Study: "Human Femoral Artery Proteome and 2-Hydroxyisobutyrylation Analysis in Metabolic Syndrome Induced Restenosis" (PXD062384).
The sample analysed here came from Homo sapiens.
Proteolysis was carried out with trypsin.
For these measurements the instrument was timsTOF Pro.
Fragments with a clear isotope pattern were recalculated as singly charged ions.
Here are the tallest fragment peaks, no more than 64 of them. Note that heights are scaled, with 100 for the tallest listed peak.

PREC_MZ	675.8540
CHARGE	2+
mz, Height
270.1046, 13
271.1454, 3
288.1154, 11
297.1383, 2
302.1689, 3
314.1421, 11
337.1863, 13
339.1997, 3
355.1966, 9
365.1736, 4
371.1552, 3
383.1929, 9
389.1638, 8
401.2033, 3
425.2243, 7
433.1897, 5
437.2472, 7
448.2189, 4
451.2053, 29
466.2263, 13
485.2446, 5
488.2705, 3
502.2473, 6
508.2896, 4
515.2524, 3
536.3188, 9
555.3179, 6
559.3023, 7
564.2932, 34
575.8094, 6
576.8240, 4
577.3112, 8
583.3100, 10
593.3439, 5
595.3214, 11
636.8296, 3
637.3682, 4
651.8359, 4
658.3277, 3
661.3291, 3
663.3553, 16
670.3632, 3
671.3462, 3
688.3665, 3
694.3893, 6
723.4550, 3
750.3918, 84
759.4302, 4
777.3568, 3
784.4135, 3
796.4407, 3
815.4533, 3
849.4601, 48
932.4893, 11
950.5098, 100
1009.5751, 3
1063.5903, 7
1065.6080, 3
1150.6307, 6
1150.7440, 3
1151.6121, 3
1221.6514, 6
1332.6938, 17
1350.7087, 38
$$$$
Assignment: EASITVSVLHGTH
How sure: 0.99
PTMs: none; Molecular formula: C58H95N17O20; Intensity explained: 68%; Backbone bonds with an ion: 10 of 12; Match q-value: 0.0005; Source protein: Basement membrane-specific heparan sulfate proteoglycan core protein (HSPG2, P98160); Protein positions: 2127-2139
Marked peaks: {"314.1421": "y3 +GTH", "451.2053": "y4 +H", "564.2932": "y5 +L", "663.3553": "y6 +V", "750.3918": "y7 +S", "849.4601": "y8 +V", "425.2243": "y8++", "950.5098": "y9 +T", "1063.5903": "y10 +I", "1150.6307": "y11 +S", "575.8094": "y11++", "1221.6514": "y12 +A", "288.1154": "b3 +EAS", "401.2033": "b4 +I", "502.2473": "b5 +T", "433.1897": "y4-H2O", "932.4893": "y9-H2O", "270.1046": "b3-H2O", "383.1929": "b4-H2O", "583.3100": "b6-H2O", "1350.7087": "prec", "302.1689": "int. SIT"}